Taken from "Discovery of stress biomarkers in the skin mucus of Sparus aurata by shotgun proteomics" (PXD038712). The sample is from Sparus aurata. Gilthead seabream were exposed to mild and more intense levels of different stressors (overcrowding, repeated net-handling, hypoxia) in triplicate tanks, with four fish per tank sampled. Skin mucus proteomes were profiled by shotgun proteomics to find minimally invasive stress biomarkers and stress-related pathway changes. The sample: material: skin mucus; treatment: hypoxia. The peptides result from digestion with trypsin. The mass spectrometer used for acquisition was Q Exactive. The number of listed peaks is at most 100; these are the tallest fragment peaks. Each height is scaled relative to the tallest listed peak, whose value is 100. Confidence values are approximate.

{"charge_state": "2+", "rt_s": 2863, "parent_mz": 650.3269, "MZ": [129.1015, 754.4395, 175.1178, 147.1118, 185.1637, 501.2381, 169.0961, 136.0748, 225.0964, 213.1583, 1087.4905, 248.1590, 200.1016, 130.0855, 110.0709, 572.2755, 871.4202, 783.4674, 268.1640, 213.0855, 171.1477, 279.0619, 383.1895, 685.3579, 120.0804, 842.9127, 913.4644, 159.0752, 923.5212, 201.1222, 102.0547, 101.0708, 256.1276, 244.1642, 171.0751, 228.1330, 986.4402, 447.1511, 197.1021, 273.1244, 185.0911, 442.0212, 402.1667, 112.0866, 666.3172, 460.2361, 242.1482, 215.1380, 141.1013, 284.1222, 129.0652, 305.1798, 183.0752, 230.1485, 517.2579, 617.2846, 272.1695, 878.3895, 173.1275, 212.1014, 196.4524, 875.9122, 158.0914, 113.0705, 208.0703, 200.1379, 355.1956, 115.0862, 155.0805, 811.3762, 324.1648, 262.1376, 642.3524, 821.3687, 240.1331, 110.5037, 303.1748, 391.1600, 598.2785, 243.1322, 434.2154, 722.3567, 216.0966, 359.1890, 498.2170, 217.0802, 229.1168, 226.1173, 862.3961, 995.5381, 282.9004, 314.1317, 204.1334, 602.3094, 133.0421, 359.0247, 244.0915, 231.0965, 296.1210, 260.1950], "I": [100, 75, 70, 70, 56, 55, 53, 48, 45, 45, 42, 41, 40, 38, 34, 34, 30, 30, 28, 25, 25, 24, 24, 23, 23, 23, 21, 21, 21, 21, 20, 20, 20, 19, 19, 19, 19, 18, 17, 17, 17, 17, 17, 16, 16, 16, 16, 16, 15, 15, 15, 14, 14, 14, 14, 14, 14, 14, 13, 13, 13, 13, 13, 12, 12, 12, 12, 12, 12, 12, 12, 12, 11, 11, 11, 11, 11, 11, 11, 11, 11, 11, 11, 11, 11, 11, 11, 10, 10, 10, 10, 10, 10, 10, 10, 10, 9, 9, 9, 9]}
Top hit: VLTDGELAPNDR, probability 90%
Mods: none
Theoretical neutral mass: 1298.6466 Da
Matched intensity: 20%
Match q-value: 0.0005
Protein: RNA uridylyltransferase (TUT4, A0A671UTV3)
Residues: 1147-1158
Neutral mass: 1298.639 Da
Fragment ions:
| m/z | ion |
|---|---|
| 102.0547 | imm. E |
| 112.0866 | imm. R-17 |
| 158.0914 | y1-17 |
| 175.1178 | y1 |
| 185.1637 | a2 |
| 213.1583 | b2 |
| 501.2381 | y4 |
| 572.2755 | y5 |
| 685.3579 | y6 |
| 871.4202 | y8 |
| 986.4402 | y9 |
| 1087.4905 | y10 |